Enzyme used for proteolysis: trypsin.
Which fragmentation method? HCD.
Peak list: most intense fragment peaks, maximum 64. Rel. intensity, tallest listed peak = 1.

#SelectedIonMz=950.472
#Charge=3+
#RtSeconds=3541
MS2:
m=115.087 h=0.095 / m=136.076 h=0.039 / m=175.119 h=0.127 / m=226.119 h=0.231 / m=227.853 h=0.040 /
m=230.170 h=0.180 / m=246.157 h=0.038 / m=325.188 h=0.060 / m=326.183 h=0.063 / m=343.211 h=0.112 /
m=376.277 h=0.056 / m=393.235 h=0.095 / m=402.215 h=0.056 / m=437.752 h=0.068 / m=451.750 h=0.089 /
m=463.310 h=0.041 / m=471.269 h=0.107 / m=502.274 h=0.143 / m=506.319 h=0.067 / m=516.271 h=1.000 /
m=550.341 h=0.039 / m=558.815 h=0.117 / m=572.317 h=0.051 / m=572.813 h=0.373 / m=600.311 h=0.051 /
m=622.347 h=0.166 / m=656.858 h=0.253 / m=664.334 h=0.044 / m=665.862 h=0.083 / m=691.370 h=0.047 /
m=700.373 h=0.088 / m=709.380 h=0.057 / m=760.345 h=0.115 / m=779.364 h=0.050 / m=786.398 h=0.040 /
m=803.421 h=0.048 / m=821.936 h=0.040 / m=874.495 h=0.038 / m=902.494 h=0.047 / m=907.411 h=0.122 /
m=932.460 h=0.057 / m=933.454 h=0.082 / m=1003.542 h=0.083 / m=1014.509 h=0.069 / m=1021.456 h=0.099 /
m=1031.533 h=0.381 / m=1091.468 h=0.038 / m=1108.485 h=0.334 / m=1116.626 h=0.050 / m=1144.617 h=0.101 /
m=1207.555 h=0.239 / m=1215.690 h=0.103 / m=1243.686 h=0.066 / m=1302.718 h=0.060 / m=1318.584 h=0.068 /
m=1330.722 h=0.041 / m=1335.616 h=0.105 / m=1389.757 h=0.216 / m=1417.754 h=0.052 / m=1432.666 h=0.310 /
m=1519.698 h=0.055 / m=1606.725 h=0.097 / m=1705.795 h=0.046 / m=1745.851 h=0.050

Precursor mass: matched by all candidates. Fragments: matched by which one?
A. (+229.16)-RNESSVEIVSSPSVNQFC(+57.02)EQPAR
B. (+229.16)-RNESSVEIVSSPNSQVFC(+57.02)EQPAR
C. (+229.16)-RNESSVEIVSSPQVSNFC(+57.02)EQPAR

Answer: C
Ion matches (b and y): 26 for A, 26 for B and 30 for C.

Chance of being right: 0.99
Fragment matches: {"175.12": "y1", "226.12": "internal-PQ", "230.17": "intact tag", "246.16": "y2", "325.19": "internal-PQV", "326.18": "y3-NH3", "343.21": "y3", "402.22": "b5++", "451.75": "b6++", "471.27": "y4", "516.27": "b7++", "572.81": "b8++", "600.31": "y5", "622.35": "b9++", "656.86": "b10-H2O++", "665.86": "b10++", "700.37": "b11-H2O++", "709.38": "b11++", "760.35": "y6", "786.40": "b5-NH3", "803.42": "b5", "821.94": "b13++", "874.50": "a6", "902.49": "b6", "907.41": "y7", "1003.54": "a7", "1014.51": "b7-NH3", "1021.46": "y8", "1031.53": "b7", "1091.47": "y9-NH3", "1108.49": "y9", "1116.63": "a8", "1144.62": "b8", "1207.56": "y10", "1215.69": "a9", "1243.69": "b9", "1302.72": "a10", "1318.58": "y11-NH3", "1330.72": "b10", "1335.62": "y11", "1389.76": "a11", "1417.75": "b11", "1432.67": "y12", "1519.70": "y13", "1606.73": "y14", "1705.80": "y15"}